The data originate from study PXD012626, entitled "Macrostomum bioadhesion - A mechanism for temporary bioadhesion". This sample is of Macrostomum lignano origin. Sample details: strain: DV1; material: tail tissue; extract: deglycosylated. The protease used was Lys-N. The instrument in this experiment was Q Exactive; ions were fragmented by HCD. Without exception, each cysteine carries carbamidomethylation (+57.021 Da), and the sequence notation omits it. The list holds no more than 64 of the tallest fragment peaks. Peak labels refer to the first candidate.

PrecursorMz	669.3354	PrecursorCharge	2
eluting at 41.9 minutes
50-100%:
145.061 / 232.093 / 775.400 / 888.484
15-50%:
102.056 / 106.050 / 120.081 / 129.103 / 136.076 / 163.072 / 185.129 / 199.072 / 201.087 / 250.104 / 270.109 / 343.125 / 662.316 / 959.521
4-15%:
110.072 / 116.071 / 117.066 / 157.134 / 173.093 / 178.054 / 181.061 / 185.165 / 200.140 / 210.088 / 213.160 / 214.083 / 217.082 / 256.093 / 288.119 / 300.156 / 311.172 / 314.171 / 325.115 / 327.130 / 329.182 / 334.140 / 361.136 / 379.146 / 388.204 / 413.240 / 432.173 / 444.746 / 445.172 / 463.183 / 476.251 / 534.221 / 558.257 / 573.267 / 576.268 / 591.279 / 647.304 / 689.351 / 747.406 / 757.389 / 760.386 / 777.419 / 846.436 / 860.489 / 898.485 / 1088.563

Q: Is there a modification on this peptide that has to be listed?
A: No, none.

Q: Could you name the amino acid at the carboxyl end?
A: S, that is, serine.

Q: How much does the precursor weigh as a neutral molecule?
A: Take the m/z, subtract 1.00728, multiply what remains by 2, and you get 1336.656 Da.

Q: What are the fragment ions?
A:
m/z 106.050: y1
m/z 163.072: y2
m/z 250.104: y3
m/z 379.146: y4
m/z 200.140: b2
m/z 329.182: b3
m/z 476.251: b4
m/z 591.279: b5
m/z 662.316: b6
m/z 775.400: b7
m/z 388.204: b7²⁺
m/z 888.484: b8
m/z 444.746: b8²⁺
m/z 959.521: b9
m/z 1088.563: b10
m/z 145.061: y2-H2O
m/z 232.093: y3-H2O
m/z 361.136: y4-H2O
m/z 432.173: y5-H2O
m/z 311.172: b3-H2O
m/z 573.267: b5-H2O
m/z 757.389: b7-H2O
m/z 747.406: a7
m/z 860.489: a8
m/z 157.134: int AL-CO
m/z 173.093: int AE-CO
m/z 185.129: int AL
m/z 199.072: int ES-H2O
m/z 201.087: int AE
m/z 217.082: int ES
m/z 270.109: int AES-H2O
m/z 288.119: int AES
m/z 300.156: int DAL
m/z 314.171: int LAE
m/z 334.140: int FDA
m/z 413.240: int DALL
m/z 463.183: int AEFD
m/z 102.056: E immonium
m/z 120.081: F immonium

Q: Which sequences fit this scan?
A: KAEFDALLAESGS (secure)

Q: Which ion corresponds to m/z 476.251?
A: Identity of m/z 476.251: b4 - the first 4 residues (KAEF), charge 1+.